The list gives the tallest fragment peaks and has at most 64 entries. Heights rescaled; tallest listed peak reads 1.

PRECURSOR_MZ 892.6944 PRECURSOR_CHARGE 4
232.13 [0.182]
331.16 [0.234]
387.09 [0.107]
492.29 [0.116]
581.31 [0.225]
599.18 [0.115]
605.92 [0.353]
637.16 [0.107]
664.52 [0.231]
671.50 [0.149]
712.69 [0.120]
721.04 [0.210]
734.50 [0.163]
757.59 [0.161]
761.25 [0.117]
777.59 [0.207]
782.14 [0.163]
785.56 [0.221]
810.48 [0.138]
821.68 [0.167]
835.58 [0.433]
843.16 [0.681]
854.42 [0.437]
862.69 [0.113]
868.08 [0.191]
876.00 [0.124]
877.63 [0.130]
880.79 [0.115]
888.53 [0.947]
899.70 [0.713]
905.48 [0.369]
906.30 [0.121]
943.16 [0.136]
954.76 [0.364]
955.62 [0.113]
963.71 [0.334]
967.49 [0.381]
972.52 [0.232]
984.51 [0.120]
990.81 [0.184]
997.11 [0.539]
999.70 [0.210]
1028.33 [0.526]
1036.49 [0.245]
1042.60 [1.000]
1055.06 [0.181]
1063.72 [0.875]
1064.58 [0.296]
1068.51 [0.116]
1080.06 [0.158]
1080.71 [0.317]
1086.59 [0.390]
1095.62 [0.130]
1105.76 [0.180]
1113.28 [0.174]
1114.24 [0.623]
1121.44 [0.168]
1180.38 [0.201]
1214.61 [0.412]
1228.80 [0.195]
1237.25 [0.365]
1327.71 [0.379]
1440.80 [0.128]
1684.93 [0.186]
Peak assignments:
| m/z | ion |
|---|---|
| 492.29 | y4 |
| 734.50 | y6 +EI |
| 835.58 | y7 +T |
| 972.52 | y8 +H |
| 1086.59 | y9 +N |
| 1214.61 | y10 +Q |
| 1327.71 | y11 +L |
| 664.52 | y11(2+) |
| 1440.80 | y12 +I |
| 721.04 | y12(2+) |
| 1684.93 | y14 +DE |
| 843.16 | y14(2+) |
| 899.70 | y15(2+) +I |
| 963.71 | y16(2+) +Q |
| 1028.33 | y17(2+) +E |
| 1063.72 | y18(2+) +A |
| 1114.24 | y19(2+) +T |
| 1237.25 | y21(2+) +DM |
| 868.08 | y22(3+) +K |
| 905.48 | y23(3+) +L |
| 1042.60 | y27(3+) |
| 1080.06 | y28(3+) +I |
| 232.13 | b2 +AC[Carbamidomethyl] |
| 331.16 | b3 +V |
| 581.31 | b5 +IH |
| 854.42 | b8 +GTD |
| 967.49 | b9 +L |
| 1095.62 | b10 +K |
| 605.92 | b11(2+) +D |
| 671.50 | b12(2+) +M |
| 757.59 | b14(2+) +TA |
| 1121.44 | b20(2+) |
| 1068.51 | y9-18 |
| 785.56 | y13(2+) or b21(3+) |
| 888.53 | prec-18(4+) |
Best hit: AC[Carbamidomethyl]VIHGTDLKDMTAEQIDEILQNHTEIVFAR (confidence 0.99)
Modifications: carbamidomethylation on C2
Molecular formula: C153H247N43O51S2
Error: -0.4 ppm
Backbone bonds with an ion: 22 of 30
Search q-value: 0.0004
Taxon: Pogona vitticeps
Observed mass: 3566.748 Da
Order taken from the database: A1-C2, G6-D8, D18-E19, E26-I27, V28-R31

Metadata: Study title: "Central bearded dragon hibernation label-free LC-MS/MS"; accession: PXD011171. Species: Pogona vitticeps. Digestion enzyme: trypsin. MS used: Orbitrap Fusion Lumos. Fragment tolerance: 0.5 m/z.